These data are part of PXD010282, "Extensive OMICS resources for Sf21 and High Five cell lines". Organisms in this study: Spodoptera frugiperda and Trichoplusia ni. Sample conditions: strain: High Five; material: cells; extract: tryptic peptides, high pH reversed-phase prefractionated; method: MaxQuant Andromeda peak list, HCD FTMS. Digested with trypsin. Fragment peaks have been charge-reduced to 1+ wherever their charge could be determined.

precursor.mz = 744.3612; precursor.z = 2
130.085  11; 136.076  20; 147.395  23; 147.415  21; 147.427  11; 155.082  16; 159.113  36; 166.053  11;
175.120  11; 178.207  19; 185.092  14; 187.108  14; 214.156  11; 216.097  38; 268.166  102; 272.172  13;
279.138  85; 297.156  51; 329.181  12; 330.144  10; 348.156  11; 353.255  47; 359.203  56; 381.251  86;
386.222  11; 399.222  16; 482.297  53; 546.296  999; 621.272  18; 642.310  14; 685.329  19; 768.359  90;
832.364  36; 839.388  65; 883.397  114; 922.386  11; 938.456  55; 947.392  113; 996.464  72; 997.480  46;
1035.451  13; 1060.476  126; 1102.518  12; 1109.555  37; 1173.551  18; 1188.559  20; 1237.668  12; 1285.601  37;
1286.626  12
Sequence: VSQLLDM[+15.9949]YYSPR
Estimated probability: 99%
Also possible: n/a
Formula: C66H102N16O21S
Theoretical neutral mass: 1486.7126 Da
Mass error: -3.2 ppm
Intensity explained: 25%
Backbone bonds with an ion: 9 of 11
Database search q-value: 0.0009
From protein: Uncharacterized protein LOC113497022 (LOC113497022, A0A7E5VV90)
Position in protein: 364-375
Observed mass: 1486.708 Da
Annotation:
mz,ion
136.076,imm(Y)
159.113,a2
175.120,y1
187.108,b2
272.172,y2
297.156,b3-H2O
359.203,y3
642.310,y10-H2O²⁺
685.329,y5
832.364,y6
883.397,y7-CH4SO
947.392,y7
1060.476,y8
1109.555,y9-CH4SO
1173.551,y9